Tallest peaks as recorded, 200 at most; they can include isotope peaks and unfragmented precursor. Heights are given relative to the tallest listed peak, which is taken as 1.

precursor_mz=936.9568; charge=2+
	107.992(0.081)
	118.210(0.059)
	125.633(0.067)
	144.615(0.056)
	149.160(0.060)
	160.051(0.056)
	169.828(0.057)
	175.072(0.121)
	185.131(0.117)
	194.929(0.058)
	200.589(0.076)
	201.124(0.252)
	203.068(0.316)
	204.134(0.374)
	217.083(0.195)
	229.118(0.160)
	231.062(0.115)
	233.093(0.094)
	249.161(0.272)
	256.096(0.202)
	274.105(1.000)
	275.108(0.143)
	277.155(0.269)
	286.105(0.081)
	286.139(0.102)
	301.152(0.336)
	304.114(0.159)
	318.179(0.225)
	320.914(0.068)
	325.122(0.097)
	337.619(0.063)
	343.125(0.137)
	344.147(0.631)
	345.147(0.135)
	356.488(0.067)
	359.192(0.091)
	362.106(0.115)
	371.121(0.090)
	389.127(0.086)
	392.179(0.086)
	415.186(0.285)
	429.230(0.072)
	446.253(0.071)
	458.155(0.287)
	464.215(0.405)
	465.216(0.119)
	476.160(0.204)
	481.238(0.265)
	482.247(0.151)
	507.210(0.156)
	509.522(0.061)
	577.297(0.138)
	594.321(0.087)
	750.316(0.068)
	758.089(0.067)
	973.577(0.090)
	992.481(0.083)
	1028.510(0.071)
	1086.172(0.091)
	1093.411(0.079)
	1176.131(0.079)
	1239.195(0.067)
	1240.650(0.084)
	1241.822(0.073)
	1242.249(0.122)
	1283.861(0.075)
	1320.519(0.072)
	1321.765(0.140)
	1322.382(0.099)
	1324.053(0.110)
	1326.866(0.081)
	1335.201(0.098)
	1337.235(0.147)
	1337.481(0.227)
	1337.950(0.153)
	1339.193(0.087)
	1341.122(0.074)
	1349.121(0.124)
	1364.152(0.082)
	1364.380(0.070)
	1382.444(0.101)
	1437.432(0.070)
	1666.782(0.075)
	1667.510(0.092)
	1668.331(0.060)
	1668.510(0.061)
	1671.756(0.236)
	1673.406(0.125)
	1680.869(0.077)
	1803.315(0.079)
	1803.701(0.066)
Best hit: SDTGDIAIDDIYIYNGK (fairly high, 90%)
Elemental formula: C82H125N19O31 | Share of listed intensity explained: 44% | Cleavages seen: 7 of 16 | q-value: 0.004 | Protein match: MAM domain-containing protein (MGAL_10B081877, A0A8B6DC97) | Location: 359-375 | Neutral mass: 1871.899 Da | Order not fixed by the main ion series: S1-D2, G4-D5, I6-Y12, G16-K17
Peak identities:
mz,ion
175.072,a2+
203.068,b2+
204.134,y2+
274.105,internal DTG
275.108,internal DTG M+1
286.105,b3-H2O+
286.139,internal GDI
301.152,y3-NH3+
304.114,b3+
318.179,y3+
343.125,b4-H2O+
344.147,internal IDD
345.147,internal IDD M+1
389.127,internal DTGD
392.179,internal DIY
458.155,b5-H2O+
464.215,y4-NH3+
465.216,y4-NH3+ M+1
476.160,b5+
481.238,y4+
507.210,internal DDIY
577.297,y5-NH3+
594.321,y5+

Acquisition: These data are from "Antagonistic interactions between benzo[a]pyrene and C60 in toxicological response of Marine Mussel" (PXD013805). Sample source (organism): Mytilus galloprovincialis. Sample conditions: material: digestive gland. Digestion: trypsin. MS used: LTQ Orbitrap Velos.